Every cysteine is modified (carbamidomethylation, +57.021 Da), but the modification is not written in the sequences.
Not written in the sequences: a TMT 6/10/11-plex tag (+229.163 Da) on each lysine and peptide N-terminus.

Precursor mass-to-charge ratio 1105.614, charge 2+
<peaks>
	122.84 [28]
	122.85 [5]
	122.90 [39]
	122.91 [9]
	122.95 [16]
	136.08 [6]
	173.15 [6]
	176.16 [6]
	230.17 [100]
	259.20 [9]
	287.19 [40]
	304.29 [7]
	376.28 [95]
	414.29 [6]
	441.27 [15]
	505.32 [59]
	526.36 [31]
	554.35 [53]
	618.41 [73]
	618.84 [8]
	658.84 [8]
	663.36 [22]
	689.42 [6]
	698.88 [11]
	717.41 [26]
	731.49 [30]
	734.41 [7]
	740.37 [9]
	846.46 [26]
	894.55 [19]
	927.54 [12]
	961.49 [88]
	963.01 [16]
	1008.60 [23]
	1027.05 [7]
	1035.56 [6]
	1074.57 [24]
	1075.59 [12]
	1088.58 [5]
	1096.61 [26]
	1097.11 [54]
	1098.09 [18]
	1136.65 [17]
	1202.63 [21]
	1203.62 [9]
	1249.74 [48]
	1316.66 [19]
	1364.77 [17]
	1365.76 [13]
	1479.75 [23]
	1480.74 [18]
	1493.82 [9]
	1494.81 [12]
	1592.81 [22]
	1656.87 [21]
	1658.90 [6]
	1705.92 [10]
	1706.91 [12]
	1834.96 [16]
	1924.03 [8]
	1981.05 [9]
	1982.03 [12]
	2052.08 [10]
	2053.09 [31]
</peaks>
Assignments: 376.28 = y1 +K, 505.32 = y2 +E, 618.41 = y3 +L, 731.49 = y4 +I, 894.55 = y5 +Y, 1008.60 = y6 +N, 1136.65 = y7 +Q, 1249.74 = y8 +L, 1364.77 = y9 +D, 1493.82 = y10 +E, 1656.87 = y11 +Y, 1924.03 = y14 +PGI, 287.19 = b1 +G, 441.27 = b3 +PG, 554.35 = b4 +I, 717.41 = b5 +Y, 846.46 = b6 +E, 961.49 = b7 +D, 1074.57 = b8 +L, 1202.63 = b9 +Q, 1316.66 = b10 +N, 1479.75 = b11 +Y, 1592.81 = b12 +I, 1705.92 = b13 +L, 1834.96 = b14 +E, 259.20 = a1, 526.36 = a4, 689.42 = a5, 1096.61 = precursor-H2O^2, 1097.11 = precursor-NH3^2, 136.08 = Imm-Y, 230.17 = cleaved tag, 1706.91 = b13 iso1
Best hit: GPGIYEDLQNYILEK, probability 0.99
Formula: C96[13C]8H162N20[15N]2O30; Theoretical neutral mass: 2209.2036 Da; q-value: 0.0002; Protein: Thioredoxin-related transmembrane protein 4 (Tmx4, G3V912); Taxon: Rattus norvegicus; Neutral mass: 2209.213 Da; Stretches of unproven order: P2-G3

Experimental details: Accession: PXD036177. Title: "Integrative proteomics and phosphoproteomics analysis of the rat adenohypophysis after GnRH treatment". Organism: Rattus norvegicus. Sample conditions: material: adenohypophysis; multiplexed conditions: negative control and GnRH (gonadorelin) treated. The digest was prepared with trypsin. How were the spectra acquired? On Q Exactive HF, using HCD.